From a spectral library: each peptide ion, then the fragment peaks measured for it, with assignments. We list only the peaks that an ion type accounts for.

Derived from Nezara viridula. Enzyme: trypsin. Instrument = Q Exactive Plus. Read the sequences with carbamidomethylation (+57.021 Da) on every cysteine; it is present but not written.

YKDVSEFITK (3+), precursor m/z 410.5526
86.097,188 imm L/I / 102.055,39 imm E
120.081,999 imm F / 129.102,126 y1-H2O
130.086,77 y1-NH3 / 136.076,82 imm Y
147.113,126 y1 / 187.108,25 VS internal
248.160,129 y2 / 277.118,22 EF internal
361.245,56 y3 / 508.312,72 y4
637.355,23 y5
Reliability: 0.99